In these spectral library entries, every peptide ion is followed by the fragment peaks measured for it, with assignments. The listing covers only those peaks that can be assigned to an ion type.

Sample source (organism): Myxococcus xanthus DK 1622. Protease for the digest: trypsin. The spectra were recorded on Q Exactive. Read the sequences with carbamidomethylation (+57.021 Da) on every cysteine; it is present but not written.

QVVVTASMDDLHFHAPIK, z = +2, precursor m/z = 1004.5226
[147.113, 0.105] = y1
[183.113, 0.395] = int(VT-H2O)
[199.145, 0.127] = int(VV)
[200.140, 0.826] = a2
[201.123, 0.412] = int(VT)
[210.124, 0.211] = b2-H2O
[228.134, 1.000] = b2
[282.181, 0.190] = int(API)
[300.190, 0.173] = int(VVT)
[309.193, 0.226] = b3-H2O
[310.177, 0.471] = b3-NH3
[327.203, 0.961] = b3
[357.250, 0.728] = y3
[426.270, 0.124] = b4
[428.285, 0.176] = y4
[565.344, 0.215] = y5
[712.412, 0.174] = y6
[841.424, 0.189] = y15(2+)
[995.503, 0.154] = precursor-H2O(2+)
[996.007, 0.543] = precursor-NH3(2+)
[1060.551, 0.151] = y9-NH3
[1192.609, 0.384] = y10
[1323.657, 0.175] = y11
[1410.671, 0.621] = y12
[1481.712, 0.729] = y13
[1582.767, 0.854] = y14
[1681.843, 0.566] = y15
Assignment confidence: 99%

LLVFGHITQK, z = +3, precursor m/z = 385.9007
[84.045, 0.011] = Q-NH3 immonium
[84.081, 0.065] = K-NH3 immonium
[86.097, 1.000] = L/I immonium
[101.072, 0.017] = Q immonium
[110.072, 0.060] = H immonium
[120.081, 0.209] = F immonium
[129.102, 0.100] = y1-H2O
[130.086, 0.049] = y1-NH3
[147.113, 0.071] = y1
[167.093, 0.014] = int(GH-CO)
[185.165, 0.145] = int(LV-CO)
[195.088, 0.046] = int(GH)
[199.180, 0.286] = a2
[213.159, 0.045] = int(LV)
[219.149, 0.121] = int(VF-CO)
[223.155, 0.011] = int(HI-CO)
[227.175, 0.069] = b2
[230.113, 0.024] = int(TQ)
[247.144, 0.030] = int(VF)
[251.151, 0.020] = int(HI)
[257.160, 0.011] = y2-H2O
[258.144, 0.021] = y2-NH3
[275.171, 0.015] = y2
[308.172, 0.042] = int(GHI)
[313.684, 0.075] = y5(2+)
[342.155, 0.072] = int(FGH)
[342.196, 0.058] = y6(2+)
[376.219, 0.089] = y3
[407.220, 0.013] = y7-NH3(2+)
[409.220, 0.026] = int(GHIT)
[415.729, 0.134] = y7(2+)
[441.224, 0.018] = int(VFGH)
[455.239, 0.035] = int(FGHI)
[465.264, 0.045] = y8(2+)
[489.302, 0.051] = y4
[626.362, 0.023] = y5
[683.384, 0.113] = y6
[830.451, 0.105] = y7
Assignment confidence: 99%